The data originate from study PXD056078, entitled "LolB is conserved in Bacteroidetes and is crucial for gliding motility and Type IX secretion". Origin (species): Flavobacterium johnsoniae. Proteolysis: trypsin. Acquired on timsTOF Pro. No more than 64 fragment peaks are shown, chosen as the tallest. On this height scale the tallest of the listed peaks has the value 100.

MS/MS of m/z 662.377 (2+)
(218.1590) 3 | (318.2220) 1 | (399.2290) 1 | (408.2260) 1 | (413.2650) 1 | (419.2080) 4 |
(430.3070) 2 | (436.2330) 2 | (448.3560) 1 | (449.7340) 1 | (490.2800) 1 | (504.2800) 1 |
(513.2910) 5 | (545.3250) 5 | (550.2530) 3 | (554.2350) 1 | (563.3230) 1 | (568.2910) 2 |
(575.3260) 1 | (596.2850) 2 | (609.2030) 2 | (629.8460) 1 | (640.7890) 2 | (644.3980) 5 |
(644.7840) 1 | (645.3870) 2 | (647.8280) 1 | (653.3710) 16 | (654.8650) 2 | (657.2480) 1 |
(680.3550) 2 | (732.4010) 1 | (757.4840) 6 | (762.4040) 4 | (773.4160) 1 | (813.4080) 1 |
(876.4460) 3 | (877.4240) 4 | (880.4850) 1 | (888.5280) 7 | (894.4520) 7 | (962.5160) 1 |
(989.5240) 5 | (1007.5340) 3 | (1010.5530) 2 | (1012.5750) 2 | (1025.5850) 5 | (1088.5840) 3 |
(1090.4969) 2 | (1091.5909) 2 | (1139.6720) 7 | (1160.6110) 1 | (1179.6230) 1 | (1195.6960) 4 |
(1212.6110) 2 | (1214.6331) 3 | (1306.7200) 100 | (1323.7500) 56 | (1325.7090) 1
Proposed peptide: QGIHMLVDIVAK
Reliability: firm
Elemental formula: C59H102N16O16S; Theoretical neutral mass: 1322.7380 Da; Matched intensity: 49%; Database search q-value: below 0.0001; Source protein: alpha-L-fucosidase (Fjoh_2040, A5FIA5); Species: Flavobacterium johnsoniae; Precursor neutral mass: 1322.739 Da
What each peak is: prec = 1323.7500, prec-H2O²⁺ = 653.3710, y8 = 888.5280, b8 = 894.4520, y7 = 757.4840, y6 = 644.3980, y9²⁺ = 513.2910, y5 = 545.3250, b9-H2O = 989.5240, y9 = 1025.5850, b4-NH3 = 419.2080, y11 = 1195.6960, b8-NH3 = 877.4240, b7-NH3 = 762.4040, b5-NH3 = 550.2530, b9 = 1007.5340, b8-H2O = 876.4460, b10-H2O = 1088.5840, y4 = 430.3070, b6 = 680.3550, b4 = 436.2330, b9²⁺ = 504.2800, b11-NH3 = 1160.6110